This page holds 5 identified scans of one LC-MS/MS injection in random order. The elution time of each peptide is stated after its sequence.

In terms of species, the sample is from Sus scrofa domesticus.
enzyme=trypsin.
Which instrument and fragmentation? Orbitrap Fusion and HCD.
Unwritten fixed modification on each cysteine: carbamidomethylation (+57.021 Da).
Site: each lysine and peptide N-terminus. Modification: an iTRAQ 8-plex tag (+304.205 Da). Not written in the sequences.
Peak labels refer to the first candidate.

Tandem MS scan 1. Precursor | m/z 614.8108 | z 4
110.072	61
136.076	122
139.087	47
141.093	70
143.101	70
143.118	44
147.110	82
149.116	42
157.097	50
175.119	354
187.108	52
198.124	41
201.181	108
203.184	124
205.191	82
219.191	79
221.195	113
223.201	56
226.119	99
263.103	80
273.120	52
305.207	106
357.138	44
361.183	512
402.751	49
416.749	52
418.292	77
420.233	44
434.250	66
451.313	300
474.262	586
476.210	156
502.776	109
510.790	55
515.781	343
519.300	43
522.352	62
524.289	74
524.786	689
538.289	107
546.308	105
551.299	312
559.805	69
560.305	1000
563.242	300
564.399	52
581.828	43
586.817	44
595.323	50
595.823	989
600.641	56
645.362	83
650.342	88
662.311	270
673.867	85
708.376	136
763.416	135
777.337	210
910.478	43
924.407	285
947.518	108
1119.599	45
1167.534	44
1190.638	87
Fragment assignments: y(1) at 175.119, y(3) at 361.183, y(4) at 476.210, y(5) at 563.242, y(6) at 662.311, y(7) at 777.337, y(8) at 924.407, y(11) at 1167.534, b(6)++ at 416.749, b(7) at 947.518, b(7)++ at 474.262, b(8)++ at 524.786, b(9) at 1119.599, b(9)++ at 560.305, b(10) at 1190.638, b(10)++ at 595.823, b(11)++ at 645.362, b(12)++ at 673.867, y(2)-NH3 at 273.120, b(8)-H2O++ at 515.781, b(9)-H2O++ at 551.299, b(10)-H2O++ at 586.817, b(13)-H2O++ at 708.376, int. GV at 157.097, int. SV at 187.108, int. FD at 263.103
Rank 1: RGTGGVDTAAVGSVFDVSN[Deamidated]ADR
Reliability: very high, 99%
Other candidates: none
Elution time: 50.9 minutes

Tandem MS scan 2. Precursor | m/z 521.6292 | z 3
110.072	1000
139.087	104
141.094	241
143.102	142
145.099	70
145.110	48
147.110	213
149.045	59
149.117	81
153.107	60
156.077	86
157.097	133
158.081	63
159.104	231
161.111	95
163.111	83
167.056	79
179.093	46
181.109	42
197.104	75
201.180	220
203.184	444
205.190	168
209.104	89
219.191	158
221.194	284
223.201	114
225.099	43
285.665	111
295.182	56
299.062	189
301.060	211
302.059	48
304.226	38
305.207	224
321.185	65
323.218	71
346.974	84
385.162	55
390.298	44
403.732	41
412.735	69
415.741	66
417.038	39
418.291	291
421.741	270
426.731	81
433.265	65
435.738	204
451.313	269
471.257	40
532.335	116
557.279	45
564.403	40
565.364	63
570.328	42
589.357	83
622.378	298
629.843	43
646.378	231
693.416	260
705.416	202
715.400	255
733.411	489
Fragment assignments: y(1) at 451.313, y(3) at 622.378, y(4) at 693.416, y(5)++ at 415.741, b(1) at 418.291, b(2) at 532.335, b(3) at 589.357, b(4) at 646.378, b(5) at 733.411, b(6)++ at 435.738, b(7)++ at 471.257, b(5)-H2O at 715.400, b(6)-H2O++ at 426.731, a(1) at 390.298, a(5) at 705.416, int. HA-CO at 181.109, int. SH-CO at 197.104, int. HA at 209.104, int. SH at 225.099, H immonium at 110.072
Rank 1: INGGSHAGNK
Reliability: very high, 99%
Other candidates: none
Elution time: 13.7 minutes

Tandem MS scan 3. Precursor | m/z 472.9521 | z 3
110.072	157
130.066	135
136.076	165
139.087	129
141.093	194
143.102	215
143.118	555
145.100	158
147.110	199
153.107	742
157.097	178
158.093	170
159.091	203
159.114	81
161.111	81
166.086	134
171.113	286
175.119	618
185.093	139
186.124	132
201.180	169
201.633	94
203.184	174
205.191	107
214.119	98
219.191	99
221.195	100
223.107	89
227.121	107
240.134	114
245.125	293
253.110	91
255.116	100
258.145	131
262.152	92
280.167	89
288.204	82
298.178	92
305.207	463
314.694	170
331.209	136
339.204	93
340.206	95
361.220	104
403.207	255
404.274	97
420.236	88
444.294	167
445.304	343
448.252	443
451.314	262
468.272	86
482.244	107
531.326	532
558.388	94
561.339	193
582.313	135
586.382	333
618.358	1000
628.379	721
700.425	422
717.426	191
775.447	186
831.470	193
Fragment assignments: y(1) at 175.119, y(2) at 262.152, y(3) at 361.220, y(4) at 448.252, y(5) at 561.339, y(6) at 618.358, y(7) at 717.426, y(8) at 831.470, y(10)+++ at 339.204, b(3) at 586.382, b(4) at 700.425, y(1)-NH3 at 158.093, y(2)-NH3 at 245.125, a(2) at 445.304, a(3) at 558.388, int. GLS-H2O at 240.134, int. GLS at 258.145
Rank 1: PAINVGLSVSR
Reliability: very high, 99%
Other candidates: none
Elution time: 46.5 minutes

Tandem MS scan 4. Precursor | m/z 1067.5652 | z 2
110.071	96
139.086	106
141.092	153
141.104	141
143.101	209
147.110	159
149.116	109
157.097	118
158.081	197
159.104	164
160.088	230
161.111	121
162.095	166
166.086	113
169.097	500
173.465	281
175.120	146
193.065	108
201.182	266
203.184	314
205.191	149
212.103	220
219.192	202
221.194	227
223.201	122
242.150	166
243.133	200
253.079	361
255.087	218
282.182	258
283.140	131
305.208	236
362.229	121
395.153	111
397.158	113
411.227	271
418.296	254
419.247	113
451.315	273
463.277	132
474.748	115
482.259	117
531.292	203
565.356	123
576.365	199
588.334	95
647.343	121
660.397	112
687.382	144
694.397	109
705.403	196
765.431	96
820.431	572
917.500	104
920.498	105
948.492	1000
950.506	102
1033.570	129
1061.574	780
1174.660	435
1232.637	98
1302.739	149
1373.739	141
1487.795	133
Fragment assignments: y(1) at 166.086, y(6) at 647.343, b(1) at 362.229, b(2) at 463.277, b(3) at 576.365, b(4) at 705.403, b(5) at 820.431, b(6) at 948.492, b(7) at 1061.574, b(8) at 1174.660, b(9) at 1302.739, b(10) at 1373.739, b(11) at 1487.795, a(6) at 920.498, int. PAL at 282.182, int. ANP at 283.140, int. PALEA at 482.259
Rank 1: GTLEDQIIQANPALEAF
Reliability: very high, 99%
Other candidates: none
Elution time: 68.1 minutes

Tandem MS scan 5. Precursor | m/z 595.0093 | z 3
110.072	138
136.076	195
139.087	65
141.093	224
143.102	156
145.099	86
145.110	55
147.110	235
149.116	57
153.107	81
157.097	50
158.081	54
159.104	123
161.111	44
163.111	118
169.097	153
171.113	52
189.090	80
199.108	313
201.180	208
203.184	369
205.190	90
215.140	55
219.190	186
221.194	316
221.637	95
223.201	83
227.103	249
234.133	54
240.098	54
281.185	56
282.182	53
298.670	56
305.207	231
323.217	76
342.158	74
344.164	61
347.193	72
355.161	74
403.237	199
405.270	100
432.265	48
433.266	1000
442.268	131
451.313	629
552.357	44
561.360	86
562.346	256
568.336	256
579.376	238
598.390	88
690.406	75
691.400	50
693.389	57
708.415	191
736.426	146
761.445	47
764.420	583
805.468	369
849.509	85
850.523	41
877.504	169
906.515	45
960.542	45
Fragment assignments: y(1) at 451.313, y(2) at 579.376, y(3) at 708.415, y(4) at 805.468, y(4)++ at 403.237, y(5) at 906.515, b(1) at 433.266, b(3) at 693.389, b(4) at 764.420, b(5) at 877.504, y(2)-H2O at 561.360, y(2)-NH3 at 562.346, y(3)-H2O at 690.406, b(6)-H2O at 960.542, a(1) at 405.270, a(2) at 568.336, a(4) at 736.426, a(5) at 849.509, int. PA at 169.097, int. TP-CO at 171.113, int. TP at 199.108, int. LT at 215.140, int. PE at 227.103, int. PAL at 282.182, int. PEQ at 355.161, Y immonium at 136.076
Rank 1: QYPALTPEQK
Reliability: very high, 99%
Other candidates: none
Elution time: 38.0 minutes